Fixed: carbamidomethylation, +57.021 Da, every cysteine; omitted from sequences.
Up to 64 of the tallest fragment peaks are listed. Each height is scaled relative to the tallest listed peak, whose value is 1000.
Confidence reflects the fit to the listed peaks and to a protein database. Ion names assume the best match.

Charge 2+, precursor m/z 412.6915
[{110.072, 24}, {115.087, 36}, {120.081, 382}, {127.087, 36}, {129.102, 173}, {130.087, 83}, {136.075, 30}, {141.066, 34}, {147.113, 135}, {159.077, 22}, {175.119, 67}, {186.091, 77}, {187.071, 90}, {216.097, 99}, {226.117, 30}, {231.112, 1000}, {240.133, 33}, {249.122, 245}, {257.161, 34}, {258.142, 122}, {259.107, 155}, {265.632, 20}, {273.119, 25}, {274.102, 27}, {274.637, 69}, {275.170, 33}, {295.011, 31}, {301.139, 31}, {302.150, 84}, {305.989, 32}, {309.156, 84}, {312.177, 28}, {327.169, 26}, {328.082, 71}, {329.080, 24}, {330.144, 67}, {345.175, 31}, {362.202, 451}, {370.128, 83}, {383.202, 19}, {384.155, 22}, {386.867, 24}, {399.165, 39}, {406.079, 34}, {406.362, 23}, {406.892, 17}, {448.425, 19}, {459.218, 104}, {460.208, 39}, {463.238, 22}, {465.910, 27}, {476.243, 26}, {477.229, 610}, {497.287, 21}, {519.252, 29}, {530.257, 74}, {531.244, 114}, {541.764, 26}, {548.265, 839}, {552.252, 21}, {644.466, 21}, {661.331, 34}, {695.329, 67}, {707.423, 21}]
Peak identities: 147.113 -> y1+ +K | 275.170 -> y2+ +Q | 362.202 -> y3+ +S | 477.229 -> y4+ +D | 548.265 -> y5+ +A | 274.637 -> y5++ | 695.329 -> y6+ +F | 129.102 -> y1-H2O+ | 130.087 -> y1-NH3+ | 257.161 -> y2-H2O+ | 258.142 -> y2-NH3+ | 345.175 -> y3-NH3+ | 459.218 -> y4-H2O+ | 530.257 -> y5-H2O+ | 531.244 -> y5-NH3+ | 265.632 -> y5-H2O++ | 259.107 -> b2-H2O+ | 330.144 -> b3-H2O+ | 249.122 -> a2+ | 159.077 -> int. AD-CO | 187.071 -> int. AD | 216.097 -> int. SQ | 274.102 -> int. ADS | 120.081 -> imm F
Putative peptide: EFADSQK (confidence 99%)
Molecular formula: C35H53N9O14; Precursor mass error: -3.3 ppm; Bond coverage: 6 of 6; From protein: Ras-related protein Rab-17 (RAB17, Q9H0T7); Location: 149-155; Organism: Homo sapiens; Stretches of unproven order: none

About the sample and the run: The sample comes from Homo sapiens. Proteins were proteolysed with trypsin. Fragmentation technique: HCD.